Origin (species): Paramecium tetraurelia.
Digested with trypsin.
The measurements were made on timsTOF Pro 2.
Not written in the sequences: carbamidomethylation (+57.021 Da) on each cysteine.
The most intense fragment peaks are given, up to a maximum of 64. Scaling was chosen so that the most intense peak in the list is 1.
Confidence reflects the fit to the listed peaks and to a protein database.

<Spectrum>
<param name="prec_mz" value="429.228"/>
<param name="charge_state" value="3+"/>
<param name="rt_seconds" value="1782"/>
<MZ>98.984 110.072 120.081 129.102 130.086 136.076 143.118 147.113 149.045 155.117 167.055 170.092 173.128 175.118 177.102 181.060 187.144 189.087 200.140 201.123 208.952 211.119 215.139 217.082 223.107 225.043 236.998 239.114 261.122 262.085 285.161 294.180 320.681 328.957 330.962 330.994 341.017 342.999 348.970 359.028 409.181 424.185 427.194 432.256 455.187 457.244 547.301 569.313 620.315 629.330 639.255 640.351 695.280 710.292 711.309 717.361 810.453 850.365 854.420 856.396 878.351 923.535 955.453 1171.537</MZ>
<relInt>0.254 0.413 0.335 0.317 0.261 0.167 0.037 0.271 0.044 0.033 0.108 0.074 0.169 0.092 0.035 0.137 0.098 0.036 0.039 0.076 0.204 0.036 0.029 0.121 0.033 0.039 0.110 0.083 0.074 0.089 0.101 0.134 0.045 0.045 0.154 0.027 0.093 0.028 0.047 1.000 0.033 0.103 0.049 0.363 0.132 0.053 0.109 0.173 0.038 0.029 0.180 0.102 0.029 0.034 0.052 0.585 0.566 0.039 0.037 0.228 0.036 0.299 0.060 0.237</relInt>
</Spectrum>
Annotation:
175.118 → y1 +R
432.256 → y4 +GLS
569.313 → y5 +H
285.161 → y5^2
640.351 → y6 +A
320.681 → y6^2
810.453 → y8 +GL
923.535 → y9 +L
262.085 → b2 +NM[Oxidation]
717.361 → b7
854.420 → b8 +H
110.072 → imm H
Top hit: NM[Oxidation]TLGLAHGLSR
Probability: 99%
Alternative assignments: nothing close
Modified residues: oxidation on M2 | Calculated monoisotopic mass: 1284.6609 Da | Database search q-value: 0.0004